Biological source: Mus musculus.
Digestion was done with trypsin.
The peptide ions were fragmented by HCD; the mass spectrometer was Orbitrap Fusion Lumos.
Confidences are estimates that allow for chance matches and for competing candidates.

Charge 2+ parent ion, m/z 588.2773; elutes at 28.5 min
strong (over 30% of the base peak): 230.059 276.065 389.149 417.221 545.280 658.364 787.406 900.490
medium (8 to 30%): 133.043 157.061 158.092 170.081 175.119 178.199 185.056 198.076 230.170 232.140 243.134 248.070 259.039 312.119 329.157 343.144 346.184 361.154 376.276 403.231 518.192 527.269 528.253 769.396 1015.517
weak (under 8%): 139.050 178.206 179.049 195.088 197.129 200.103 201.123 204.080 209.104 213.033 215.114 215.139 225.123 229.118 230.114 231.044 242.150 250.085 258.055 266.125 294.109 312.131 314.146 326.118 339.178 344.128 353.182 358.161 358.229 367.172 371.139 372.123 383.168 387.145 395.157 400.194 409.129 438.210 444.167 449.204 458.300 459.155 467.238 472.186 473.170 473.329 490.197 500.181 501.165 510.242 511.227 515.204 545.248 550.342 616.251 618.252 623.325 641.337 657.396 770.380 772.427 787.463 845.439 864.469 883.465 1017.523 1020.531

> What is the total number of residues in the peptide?
Residues: 10.

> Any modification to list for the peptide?
Yes, carbamidomethylation on C1.

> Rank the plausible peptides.
C[Carbamidomethyl]DLEIQANGR
How sure: confident, 99%

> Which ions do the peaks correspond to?
m/z 133.043: a1
m/z 158.092: y1-NH3
m/z 175.119: y1
m/z 200.103: int(QA)
m/z 201.123: int(DL-CO)
m/z 215.114: y2-NH3
m/z 215.139: int(LE-CO)
m/z 225.123: int(LE-H2O)
m/z 229.118: int(DL)
m/z 232.140: y2
m/z 242.150: int(IQ)
m/z 243.134: int(LE)
m/z 248.070: a2
m/z 258.055: b2-H2O
m/z 276.065: b2
m/z 314.146: int(QAN)
m/z 329.157: y3-NH3
m/z 346.184: y3
m/z 358.161: int(DLE)
m/z 361.154: a3
m/z 371.139: b3-H2O
m/z 389.149: b3
m/z 400.194: y4-NH3
m/z 417.221: y4
m/z 490.197: a4
m/z 500.181: b4-H2O
m/z 518.192: b4
m/z 528.253: y5-NH3
m/z 545.280: y5
m/z 641.337: y6-NH3
m/z 658.364: y6
m/z 769.396: y7-H2O
m/z 770.380: y7-NH3
m/z 787.406: y7
m/z 883.465: y8-NH3
m/z 900.490: y8
m/z 1015.517: y9

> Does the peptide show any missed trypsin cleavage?
No site was missed.

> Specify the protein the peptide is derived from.
Protein-glutamine gamma-glutamyltransferase 2 (Tgm2, P21981), residues 10 to 19.